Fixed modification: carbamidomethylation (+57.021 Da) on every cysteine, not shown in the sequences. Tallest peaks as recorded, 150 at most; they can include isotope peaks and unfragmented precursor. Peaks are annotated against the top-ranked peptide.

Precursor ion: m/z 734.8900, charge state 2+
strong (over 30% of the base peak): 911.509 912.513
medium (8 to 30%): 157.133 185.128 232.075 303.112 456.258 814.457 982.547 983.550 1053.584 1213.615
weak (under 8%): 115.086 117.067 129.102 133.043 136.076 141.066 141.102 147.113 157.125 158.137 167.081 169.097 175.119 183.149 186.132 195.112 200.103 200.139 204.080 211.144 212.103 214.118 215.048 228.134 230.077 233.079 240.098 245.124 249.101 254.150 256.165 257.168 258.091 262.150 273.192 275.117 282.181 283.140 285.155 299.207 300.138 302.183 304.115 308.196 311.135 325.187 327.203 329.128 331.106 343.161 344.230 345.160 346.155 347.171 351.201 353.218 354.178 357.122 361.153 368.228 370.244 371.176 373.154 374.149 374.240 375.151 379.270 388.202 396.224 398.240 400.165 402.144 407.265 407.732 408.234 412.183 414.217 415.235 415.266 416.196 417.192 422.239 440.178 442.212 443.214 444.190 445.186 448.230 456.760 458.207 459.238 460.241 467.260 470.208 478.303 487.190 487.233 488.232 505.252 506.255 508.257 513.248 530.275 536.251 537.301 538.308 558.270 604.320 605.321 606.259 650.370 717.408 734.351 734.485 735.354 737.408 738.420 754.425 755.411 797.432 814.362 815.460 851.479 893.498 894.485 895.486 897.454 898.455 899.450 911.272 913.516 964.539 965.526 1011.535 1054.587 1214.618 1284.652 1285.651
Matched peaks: 175.119 = y1 +R, 262.150 = y2 +S, 448.230 = y3 +W, 505.252 = y4 +G, 604.320 = y5 +V, 717.408 = y6 +L, 814.457 = y7 +P, 407.732 = y7^2, 911.509 = y8 +P, 456.258 = y8^2, 982.547 = y9 +A, 1053.584 = y10 +A, 1213.615 = y11 +C, 1284.652 = y12 +A, 185.128 = b2 +AL, 256.165 = b3 +A, 416.196 = b4 +C, 487.233 = b5 +A, 558.270 = b6 +A, 245.124 = y2-NH3, 797.432 = y7-NH3, 893.498 = y8-H2O, 894.485 = y8-NH3, 965.526 = y9-NH3, 157.133 = a2, 388.202 = a4, 459.238 = a5, 530.275 = a6, 141.102 = internal AP-CO, 169.097 = internal AP, 183.149 = internal PL-CO, 195.112 = internal PP, 204.080 = internal AC-CO, 211.144 = internal PL, 232.075 = internal AC, 303.112 = internal ACA, 308.196 = internal PPL, 345.160 = internal LAC, 374.149 = internal ACAA, 400.165 = internal CAAP, 407.265 = internal PPLV, 650.370 = internal PPLVGW, 133.043 = imm. C(cam), 158.137 = a2+i, 186.132 = b2+i, 233.079 = internal AC+i, 257.168 = b3+i, 304.115 = internal ACA+i, 375.151 = internal ACAA+i, 408.234 = y7^2+i, 456.760 = y8^2+i, 460.241 = a5+i, 488.232 = b5+i, 506.255 = y4+i, 605.321 = y5+i, 815.460 = y7+i, 895.486 = y8-NH3+i, 912.513 = y8+i, 913.516 = y8+2i, 983.550 = y9+i, 1054.587 = y10+i, 1214.618 = y11+i, 1285.651 = y12+i
Best hit: ALACAAPPLVGWSR
Probability: 0.99
Lower-ranked matches: none
Modifications: only the fixed ones
Elemental formula: C66H105N19O17S
Calculated mass: 1467.7657 Da
Protein: Rhodopsin (RHO, P02699)
Position in protein: 164-177
Organism: Bos taurus
Termini: one end was not made by the enzyme

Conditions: Source species: Bos taurus. The sample: material: rod outer segment membranes. Enzyme used for proteolysis: trypsin. Mass spectrometer: Orbitrap Exploris 480. Fragmentation method: HCD.